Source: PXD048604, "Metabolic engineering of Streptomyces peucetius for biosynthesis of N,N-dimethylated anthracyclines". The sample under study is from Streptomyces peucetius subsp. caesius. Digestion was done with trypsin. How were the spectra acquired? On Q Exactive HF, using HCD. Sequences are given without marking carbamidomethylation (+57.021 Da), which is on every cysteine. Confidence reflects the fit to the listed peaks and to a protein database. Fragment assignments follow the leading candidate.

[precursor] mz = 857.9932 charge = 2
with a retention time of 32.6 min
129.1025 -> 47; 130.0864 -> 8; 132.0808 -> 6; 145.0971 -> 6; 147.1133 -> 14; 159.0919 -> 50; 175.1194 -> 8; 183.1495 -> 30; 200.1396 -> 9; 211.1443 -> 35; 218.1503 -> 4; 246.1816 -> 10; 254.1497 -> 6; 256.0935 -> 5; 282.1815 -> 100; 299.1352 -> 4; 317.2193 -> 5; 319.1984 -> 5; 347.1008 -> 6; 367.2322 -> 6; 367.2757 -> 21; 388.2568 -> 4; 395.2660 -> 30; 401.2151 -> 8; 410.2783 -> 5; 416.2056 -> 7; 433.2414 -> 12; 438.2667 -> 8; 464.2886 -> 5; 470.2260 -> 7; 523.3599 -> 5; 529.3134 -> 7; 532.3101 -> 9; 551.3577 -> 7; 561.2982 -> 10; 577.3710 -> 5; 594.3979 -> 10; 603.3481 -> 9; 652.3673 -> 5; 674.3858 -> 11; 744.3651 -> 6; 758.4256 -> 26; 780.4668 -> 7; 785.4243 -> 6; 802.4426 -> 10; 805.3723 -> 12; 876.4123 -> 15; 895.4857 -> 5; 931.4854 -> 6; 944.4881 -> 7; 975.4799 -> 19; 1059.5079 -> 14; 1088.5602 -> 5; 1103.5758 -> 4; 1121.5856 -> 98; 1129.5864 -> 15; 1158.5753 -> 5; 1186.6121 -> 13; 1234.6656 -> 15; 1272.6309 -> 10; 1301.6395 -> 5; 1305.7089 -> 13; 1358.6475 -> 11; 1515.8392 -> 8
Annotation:
282.18 → internal PLA
1121.59 → y10
129.10 → y1-H2O
395.27 → internal PLAL
758.43 → y14++
1234.67 → y11
147.11 → y1
1305.71 → y12
246.18 → y2
594.40 → b6
561.30 → y10++
532.31 → b10++
200.14 → b2
130.09 → y1-NH3
1515.84 → y14
470.23 → internal PEDK
780.47 → y7
577.37 → b6-NH3
317.22 → y3
652.37 → y6
464.29 → b5-NH3
895.49 → y8
410.28 → b4
1103.58 → y10-H2O
388.26 → y4
Proposed peptides: {"AKPLALPEDKTYAAVK": 0.99}
Precursor error: +3.1 ppm
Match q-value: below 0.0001
From protein: Pyruvate dehydrogenase E1 component (aceE, A0ABY6I4J5)
Location: 486-501
Protein's organism: Streptomyces peucetius
Observed mass: 1713.972 Da